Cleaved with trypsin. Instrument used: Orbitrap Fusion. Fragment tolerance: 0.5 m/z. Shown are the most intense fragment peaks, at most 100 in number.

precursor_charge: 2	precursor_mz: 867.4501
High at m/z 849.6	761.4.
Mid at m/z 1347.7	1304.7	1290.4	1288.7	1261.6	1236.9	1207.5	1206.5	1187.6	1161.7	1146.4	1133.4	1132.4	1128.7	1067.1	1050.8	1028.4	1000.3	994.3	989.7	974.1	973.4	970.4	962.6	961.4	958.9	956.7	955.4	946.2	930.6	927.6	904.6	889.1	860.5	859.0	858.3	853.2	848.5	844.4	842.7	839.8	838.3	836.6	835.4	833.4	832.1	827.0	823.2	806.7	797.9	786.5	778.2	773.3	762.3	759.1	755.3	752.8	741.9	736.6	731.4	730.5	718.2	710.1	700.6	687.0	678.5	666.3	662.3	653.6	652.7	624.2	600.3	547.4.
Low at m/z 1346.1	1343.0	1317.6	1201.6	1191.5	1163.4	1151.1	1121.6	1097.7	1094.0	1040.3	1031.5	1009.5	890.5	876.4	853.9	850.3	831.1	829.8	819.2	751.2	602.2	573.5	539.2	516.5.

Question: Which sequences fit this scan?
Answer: {"TLTAGESLTVVDTDVGR": "99%"}

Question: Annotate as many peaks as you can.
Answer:
547.4: y5
662.3: y6
710.1: y14(2+)
761.4: y7
762.3: y7 M+1
860.5: y8
961.4: y9
1161.7: y11
1187.6: b12
1288.7: b13
1347.7: y13

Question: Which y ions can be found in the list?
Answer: y5, y6, y7, y8, y9, y11, y13 and y14.

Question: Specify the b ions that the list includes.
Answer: b12 and b13.

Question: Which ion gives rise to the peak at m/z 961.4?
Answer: The signal at m/z 961.4 is annotated y9: the last 9 residues (TVVDTDVGR), charge 1+.

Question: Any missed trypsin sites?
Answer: No missed sites.